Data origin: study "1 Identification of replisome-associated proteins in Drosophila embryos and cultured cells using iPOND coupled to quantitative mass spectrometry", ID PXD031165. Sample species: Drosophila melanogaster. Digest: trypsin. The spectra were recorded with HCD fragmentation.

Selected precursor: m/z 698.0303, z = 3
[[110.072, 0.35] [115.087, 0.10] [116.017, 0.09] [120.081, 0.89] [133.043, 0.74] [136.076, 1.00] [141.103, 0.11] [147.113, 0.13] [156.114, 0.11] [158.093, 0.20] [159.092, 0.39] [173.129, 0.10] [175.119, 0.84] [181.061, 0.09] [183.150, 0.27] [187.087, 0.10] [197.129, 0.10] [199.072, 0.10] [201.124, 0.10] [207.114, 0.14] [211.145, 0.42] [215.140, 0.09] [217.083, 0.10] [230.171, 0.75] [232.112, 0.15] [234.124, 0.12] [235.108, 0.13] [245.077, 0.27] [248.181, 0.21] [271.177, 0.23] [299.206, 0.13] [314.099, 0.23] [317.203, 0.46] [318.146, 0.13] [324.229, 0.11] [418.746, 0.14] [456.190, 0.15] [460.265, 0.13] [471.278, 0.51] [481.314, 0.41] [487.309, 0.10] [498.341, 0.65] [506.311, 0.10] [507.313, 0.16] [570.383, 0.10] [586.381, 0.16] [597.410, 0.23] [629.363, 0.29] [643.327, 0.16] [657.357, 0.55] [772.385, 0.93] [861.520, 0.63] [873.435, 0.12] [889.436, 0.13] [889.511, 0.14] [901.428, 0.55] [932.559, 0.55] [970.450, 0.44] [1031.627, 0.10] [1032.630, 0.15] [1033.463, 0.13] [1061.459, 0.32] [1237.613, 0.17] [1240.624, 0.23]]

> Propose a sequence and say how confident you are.
(tmt)-SPGWDEC(cam)VAYTVPLIR, 99%

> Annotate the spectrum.
136.076 [imm(Y)]; 772.385 [b5]; 175.119 [y1]; 230.171 [whole tag]; 133.043 [imm(C(cam))]; 498.341 [y4]; 861.520 [y7]; 657.357 [b4]; 901.428 [b6]; 932.559 [y8]; 471.278 [b3]; 317.203 [b1]; 211.145 [internal PL]; 481.314 [y4-NH3]; 159.092 [imm(W)]; 1061.459 [b7]; 629.363 [a4]; 245.077 [internal DE]; 183.150 [internal PL-CO]; 597.410 [y5]; 271.177 [y2-NH3]; 158.093 [y1-NH3]; 507.313 [y9-H2O(2+)]; 456.190 [internal PGWD]; 207.114 [internal AY-CO]; 299.206 [y5(2+)]; 235.108 [internal AY]; 1033.463 [a7]; 873.435 [a6]; 324.229 [internal PLI]; 173.129 [internal TV-CO]; 1031.627 [y9]; 197.129 [internal VP]; 201.124 [internal TV]; 217.083 [internal DE-CO]

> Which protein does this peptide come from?
Protein NipSnap (Nipsnap, Q9VXK0), residues 242 to 257.

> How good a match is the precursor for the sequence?
Taking 698.0293 as the calculated m/z, the error equals +1.4 ppm.